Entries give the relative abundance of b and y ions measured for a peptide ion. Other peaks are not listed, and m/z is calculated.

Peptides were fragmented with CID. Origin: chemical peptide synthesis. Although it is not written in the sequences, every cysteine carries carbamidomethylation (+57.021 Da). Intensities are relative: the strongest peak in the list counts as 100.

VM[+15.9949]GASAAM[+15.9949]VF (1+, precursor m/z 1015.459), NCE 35
```
375.170: 3.00 [b4]
412.190: 7.00 [y3]
462.202: 2.00 [b5]
483.227: 3.00 [y4]
533.239: 8.00 [b6]
554.264: 3.00 [y5]
604.276: 21.00 [b7]
641.296: 8.00 [y6]
712.333: 1.00 [y7]
751.311: 32.01 [b8]
769.355: 18.01 [y8]
850.380: 100.00 [b9]
916.390: 2.00 [y9]
```

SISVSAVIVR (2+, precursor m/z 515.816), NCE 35
```
175.119: 12.00 [y1]
201.123: 28.00 [b2]
274.187: 15.00 [y2]
288.155: 11.00 [b3]
387.271: 23.00 [y3]
415.758: 6.00 [y8++]
472.300: 23.00 [y9++]
474.256: 8.00 [b5]
486.340: 37.01 [y4]
545.293: 6.00 [b6]
557.377: 18.01 [y5]
644.409: 54.00 [y6]
743.477: 13.00 [y7]
757.445: 6.00 [b8]
830.509: 100.00 [y8]
856.514: 4.00 [b9]
```

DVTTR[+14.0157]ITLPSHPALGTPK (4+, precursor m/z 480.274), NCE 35
```
215.103: 6.00 [b2]
335.522: 2.00 [y10+++]
342.208: 3.00 [y7++]
401.227: 2.00 [b7++]
444.594: 2.00 [y13+++]
454.253: 1.00 [y9++]
457.769: 4.00 [b8++]
502.780: 9.00 [y10++]
534.982: 3.00 [y15+++]
559.322: 3.00 [y11++]
568.665: 100.00 [y16+++]
587.315: 1.00 [b5]
609.846: 6.00 [y12++]
```

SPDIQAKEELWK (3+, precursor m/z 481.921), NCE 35
```
185.092: 10.81 [b2]
300.119: 5.40 [b3]
333.192: 2.70 [y2]
416.732: 5.40 [y6++]
446.276: 8.11 [y3]
452.250: 8.11 [y7++]
516.280: 8.11 [y8++]
572.822: 37.83 [y9++]
575.319: 2.70 [y4]
612.299: 2.70 [b6]
630.335: 100.00 [y10++]
649.325: 2.70 [b11++]
678.862: 32.42 [y11++]
704.361: 5.40 [y5]
832.456: 2.70 [y6]
```

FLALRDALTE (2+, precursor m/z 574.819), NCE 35
```
249.108: 47.00 [y2]
261.160: 20.00 [b2]
301.195: 1.00 [b5++]
332.197: 11.00 [b3]
362.192: 8.00 [y3]
409.224: 4.00 [y7++]
433.229: 5.00 [y4]
444.743: 21.00 [y8++]
445.281: 18.99 [b4]
450.769: 8.00 [b8++]
501.285: 89.99 [y9++]
548.256: 18.99 [y5]
601.382: 10.00 [b5]
704.357: 17.00 [y6]
716.409: 9.00 [b6]
787.446: 23.00 [b7]
817.441: 17.00 [y7]
888.479: 74.02 [y8]
900.530: 100.00 [b8]
1001.563: 54.00 [y9]
```

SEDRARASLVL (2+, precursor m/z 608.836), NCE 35
```
231.170: 1.00 [y2]
358.178: 3.00 [b6++]
393.696: 2.00 [b7++]
437.212: 3.00 [b8++]
443.285: 58.01 [y8++]
488.210: 5.00 [b4]
493.754: 13.00 [b9++]
500.799: 100.00 [y9++]
502.324: 3.00 [y5]
543.289: 29.00 [b10++]
559.247: 2.00 [b5]
565.320: 2.00 [y10++]
658.425: 1.00 [y6]
715.348: 2.00 [b6]
729.462: 5.00 [y7]
```